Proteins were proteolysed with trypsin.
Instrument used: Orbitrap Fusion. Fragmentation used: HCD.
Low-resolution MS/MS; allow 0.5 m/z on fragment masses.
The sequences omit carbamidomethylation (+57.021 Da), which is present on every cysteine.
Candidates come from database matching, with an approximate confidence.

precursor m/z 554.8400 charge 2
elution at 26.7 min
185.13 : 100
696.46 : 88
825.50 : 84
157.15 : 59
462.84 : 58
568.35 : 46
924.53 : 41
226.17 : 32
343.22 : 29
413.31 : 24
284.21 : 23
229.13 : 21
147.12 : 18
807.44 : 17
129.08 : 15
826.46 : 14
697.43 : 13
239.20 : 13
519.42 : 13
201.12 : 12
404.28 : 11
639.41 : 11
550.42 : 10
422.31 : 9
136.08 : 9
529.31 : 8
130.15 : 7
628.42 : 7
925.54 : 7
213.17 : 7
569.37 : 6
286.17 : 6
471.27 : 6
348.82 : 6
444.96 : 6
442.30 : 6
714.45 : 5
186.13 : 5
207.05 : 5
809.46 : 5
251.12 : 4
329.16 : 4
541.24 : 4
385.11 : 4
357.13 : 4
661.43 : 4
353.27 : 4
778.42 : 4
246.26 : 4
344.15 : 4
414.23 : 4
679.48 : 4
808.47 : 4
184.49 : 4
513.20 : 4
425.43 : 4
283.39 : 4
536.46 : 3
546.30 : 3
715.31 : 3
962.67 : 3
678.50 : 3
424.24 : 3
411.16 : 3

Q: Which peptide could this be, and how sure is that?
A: ALVEGAPKPVK (confident, 99%)

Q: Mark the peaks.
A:
ion	m/z
b2	185.13
y7	696.46
y8	825.50
a2	157.15
y9^2	462.84
y5	568.35
y9	924.53
y3	343.22
b4	413.31
b3	284.21
y2-NH3	229.13
y1	147.12
y8-H2O	807.44
y1-H2O	129.08
y8 iso1	826.46
y7 iso1	697.43
y10^2	519.42
y8-H2O^2	404.28
y6	639.41
y5-H2O	550.42
y9 iso1	925.54
y5 iso1	569.37
y4	471.27
y7^2	348.82
a5	442.30
b6	541.24
y2	246.26
b4 iso1	414.23
y7-NH3	679.48
b10	962.67

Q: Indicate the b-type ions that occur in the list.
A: b2, b3, b4, b6 and b10.

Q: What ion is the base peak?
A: m/z 185.13 is b2: the first 2 residues (AL), charge 1+.

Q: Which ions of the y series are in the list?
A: y1, y2, y3, y4, y5, y6, y7, y8, y9 and y10.

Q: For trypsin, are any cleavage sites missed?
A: It has none.